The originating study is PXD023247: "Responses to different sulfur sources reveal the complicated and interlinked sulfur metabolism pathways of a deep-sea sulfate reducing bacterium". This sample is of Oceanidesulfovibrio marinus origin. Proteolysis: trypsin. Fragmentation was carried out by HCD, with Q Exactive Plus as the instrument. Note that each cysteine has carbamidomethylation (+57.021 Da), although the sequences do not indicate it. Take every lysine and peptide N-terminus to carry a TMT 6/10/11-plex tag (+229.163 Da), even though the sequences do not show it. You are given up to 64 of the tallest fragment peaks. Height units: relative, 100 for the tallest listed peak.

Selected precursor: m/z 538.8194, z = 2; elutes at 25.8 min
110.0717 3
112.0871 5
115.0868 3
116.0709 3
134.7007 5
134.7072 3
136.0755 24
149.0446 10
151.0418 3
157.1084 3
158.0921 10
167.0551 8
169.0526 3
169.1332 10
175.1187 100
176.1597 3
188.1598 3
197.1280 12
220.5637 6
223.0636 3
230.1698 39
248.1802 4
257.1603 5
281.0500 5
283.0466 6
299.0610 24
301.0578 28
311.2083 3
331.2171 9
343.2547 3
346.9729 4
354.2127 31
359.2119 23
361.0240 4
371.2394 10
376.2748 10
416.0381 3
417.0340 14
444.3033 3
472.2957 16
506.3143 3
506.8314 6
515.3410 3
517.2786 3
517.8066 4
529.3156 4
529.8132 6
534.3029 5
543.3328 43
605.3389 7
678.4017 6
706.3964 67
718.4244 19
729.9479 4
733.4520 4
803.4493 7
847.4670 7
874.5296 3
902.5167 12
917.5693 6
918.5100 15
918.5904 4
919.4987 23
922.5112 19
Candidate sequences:
1) ELAYPVR 0.99
Modified residues: only the fixed ones | Chemical formula: C47[13C]4H82N11[15N]O13 | Error: +1.3 ppm | Share of listed intensity explained: 64% | Bond coverage: 6 of 6 | Protein: Small ribosomal subunit protein bS6 (rpsF, A0A6P1ZKC4) | Taxon: Oceanidesulfovibrio marinus | Neutral mass: 1075.624 Da
Peak assignments: immonium R-NH3 at 112.09, immonium Y at 136.08, y1-H2O at 157.11, y1-NH3 at 158.09, int(PV-CO) at 169.13, y1 at 175.12, int(PV) at 197.13, tag ion at 230.17, y2-NH3 at 257.16, a1 at 331.22, y3-NH3 at 354.21, b1 at 359.21, y3 at 371.24, a2 at 444.30, b2 at 472.30, a3 at 515.34, y4-NH3 at 517.28, precursor-H2O++ at 529.81, y4 at 534.30, b3 at 543.33, y5 at 605.34, a4 at 678.40, b4 at 706.40, y6 at 718.42, b5 at 803.45, b6 at 902.52